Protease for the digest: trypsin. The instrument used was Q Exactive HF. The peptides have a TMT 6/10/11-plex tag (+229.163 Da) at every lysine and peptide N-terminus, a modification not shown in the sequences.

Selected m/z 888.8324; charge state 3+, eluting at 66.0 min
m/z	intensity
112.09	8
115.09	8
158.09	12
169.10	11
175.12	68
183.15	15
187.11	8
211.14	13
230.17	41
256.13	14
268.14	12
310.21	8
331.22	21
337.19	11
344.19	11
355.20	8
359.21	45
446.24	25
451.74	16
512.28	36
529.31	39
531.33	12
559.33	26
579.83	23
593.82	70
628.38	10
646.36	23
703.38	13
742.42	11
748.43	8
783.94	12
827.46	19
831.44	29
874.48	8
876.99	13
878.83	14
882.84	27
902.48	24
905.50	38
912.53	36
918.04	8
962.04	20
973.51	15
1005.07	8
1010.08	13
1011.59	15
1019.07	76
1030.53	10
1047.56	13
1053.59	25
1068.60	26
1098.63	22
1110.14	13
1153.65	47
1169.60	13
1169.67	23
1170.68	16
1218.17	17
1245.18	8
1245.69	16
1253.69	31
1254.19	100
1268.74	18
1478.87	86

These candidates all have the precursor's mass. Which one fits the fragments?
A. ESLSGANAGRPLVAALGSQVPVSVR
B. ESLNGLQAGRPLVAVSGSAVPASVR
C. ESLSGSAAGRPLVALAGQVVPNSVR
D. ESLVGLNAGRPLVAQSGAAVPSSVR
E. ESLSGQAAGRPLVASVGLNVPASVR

E, ESLSGQAAGRPLVASVGLNVPASVR. Ion types: b and y; matched: 11 for A, 12 for B, 11 for C, 8 for D and 32 for E.

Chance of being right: 0.99
Peak annotations: {"y15": 1478.87, "b19^2": 1019.07, "b10^2": 593.82, "y1": 175.12, "y24^2": 1153.65, "b1": 359.21, "tag ion": 230.17, "y5": 529.31, "b17^2": 905.50, "y9": 912.53, "y5-NH3": 512.28, "b6": 831.44, "precursor-H2O^3": 882.84, "b20^2": 1068.60, "b3": 559.33, "y22^2": 1053.59, "b2": 446.24, "b7": 902.48, "b4": 646.36, "y12": 1169.67, "y11": 1098.63, "a1": 331.22, "b18^2": 962.04, "b15^2": 827.46, "y13": 1268.74, "b8": 973.51, "y10": 1011.59, "internal PL-CO": 183.15, "internal PAS": 256.13, "y21^2": 1010.08, "b10-NH3": 1169.60, "internal PL": 211.14, "b16^2": 876.99, "b5": 703.38, "y23^2": 1110.14, "b14^2": 783.94, "a3": 531.33, "y1-NH3": 158.09, "y7": 742.42, "y3-NH3": 344.19, "internal PA": 169.10, "y6": 628.38, "b9": 1030.53, "b13^2": 748.43, "Imm-R-NH3": 112.09, "internal VPAS": 355.20, "a7": 874.48, "internal PLV": 310.21, "internal SV": 187.11}